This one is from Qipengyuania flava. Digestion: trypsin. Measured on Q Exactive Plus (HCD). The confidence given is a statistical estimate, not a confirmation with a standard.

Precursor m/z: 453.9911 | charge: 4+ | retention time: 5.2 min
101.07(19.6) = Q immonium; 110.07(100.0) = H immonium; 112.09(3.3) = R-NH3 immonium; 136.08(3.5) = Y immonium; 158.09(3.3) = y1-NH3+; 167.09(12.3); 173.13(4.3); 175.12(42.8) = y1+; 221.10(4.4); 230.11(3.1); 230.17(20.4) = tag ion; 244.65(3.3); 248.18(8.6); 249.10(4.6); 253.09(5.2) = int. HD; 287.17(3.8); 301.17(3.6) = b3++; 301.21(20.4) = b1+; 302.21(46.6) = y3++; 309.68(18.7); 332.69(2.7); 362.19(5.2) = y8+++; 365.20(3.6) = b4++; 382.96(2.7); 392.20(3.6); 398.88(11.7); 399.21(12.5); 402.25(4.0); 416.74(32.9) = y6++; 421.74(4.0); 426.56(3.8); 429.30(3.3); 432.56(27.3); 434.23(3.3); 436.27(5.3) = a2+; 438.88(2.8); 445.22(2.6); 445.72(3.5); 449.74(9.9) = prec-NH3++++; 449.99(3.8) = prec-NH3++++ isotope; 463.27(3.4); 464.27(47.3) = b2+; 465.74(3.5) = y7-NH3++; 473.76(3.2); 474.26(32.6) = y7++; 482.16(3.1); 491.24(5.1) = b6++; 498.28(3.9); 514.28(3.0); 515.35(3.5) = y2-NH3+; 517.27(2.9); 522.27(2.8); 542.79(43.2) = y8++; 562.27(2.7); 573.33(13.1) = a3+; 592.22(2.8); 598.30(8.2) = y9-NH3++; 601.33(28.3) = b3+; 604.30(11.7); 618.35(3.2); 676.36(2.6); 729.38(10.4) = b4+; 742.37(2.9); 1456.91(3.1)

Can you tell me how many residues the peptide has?
Residues: 12.

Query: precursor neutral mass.
Neutral mass: 1811.935 Da; formula: (m/z − 1.00728) × 4.

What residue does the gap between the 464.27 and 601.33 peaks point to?
A residue mass of 137.06, that of histidine (H), matches the observed gap of 137.06.

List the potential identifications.
(+229.16)-AYHQHDGGDAK(+229.16)R
Estimated probability: 0.99

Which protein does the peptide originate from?
Acetylornithine aminotransferase (argD, A0A3T1CEM2), residues 110 to 121.

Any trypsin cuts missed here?
Yes: after K11 (1 in all).